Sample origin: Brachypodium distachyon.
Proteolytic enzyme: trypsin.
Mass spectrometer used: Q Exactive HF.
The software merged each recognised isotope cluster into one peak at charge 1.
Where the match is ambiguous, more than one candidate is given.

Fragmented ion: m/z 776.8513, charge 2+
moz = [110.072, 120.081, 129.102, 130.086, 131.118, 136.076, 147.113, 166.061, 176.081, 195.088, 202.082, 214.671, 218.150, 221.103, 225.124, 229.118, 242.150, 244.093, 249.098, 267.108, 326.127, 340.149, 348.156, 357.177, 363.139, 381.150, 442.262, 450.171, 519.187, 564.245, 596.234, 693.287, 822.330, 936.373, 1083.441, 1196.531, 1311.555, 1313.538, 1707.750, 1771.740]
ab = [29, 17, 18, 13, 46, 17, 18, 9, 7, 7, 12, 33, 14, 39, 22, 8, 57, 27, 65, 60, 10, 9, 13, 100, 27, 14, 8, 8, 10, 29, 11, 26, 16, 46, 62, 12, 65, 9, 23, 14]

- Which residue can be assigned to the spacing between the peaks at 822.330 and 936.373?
  They sit 114.043 apart, and that matches asparagine (N) (residue mass 114.043).

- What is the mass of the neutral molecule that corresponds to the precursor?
  Evaluating 2 × (m/z − 1.00728) gives 1551.688 Da.

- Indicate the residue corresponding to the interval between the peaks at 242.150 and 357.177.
  The spacing of 115.027 matches aspartate (D), whose residue mass is 115.027.

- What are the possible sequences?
  LQDLFNEEGC[Carbamidomethyl]EAK (99%)

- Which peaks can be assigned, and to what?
  120.081 is imm. F; 129.102 is y1-18; 130.086 is y1-17; 147.113 is y1; 218.150 is y2; 225.124 is b2-17; 229.118 is DL internal; 242.150 is b2; 244.093 is QD internal; 340.149 is b3-17; 357.177 is b3; 564.245 is y5; 693.287 is y6; 822.330 is y7; 936.373 is y8; 1083.441 is y9; 1196.531 is y10; 1311.555 is y11

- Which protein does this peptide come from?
  ribose-5-phosphate isomerase (LOC100840549, I1H368), residues 198 to 210.

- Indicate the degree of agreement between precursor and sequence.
  Error in ppm: +0.3 (calculated m/z 776.8510).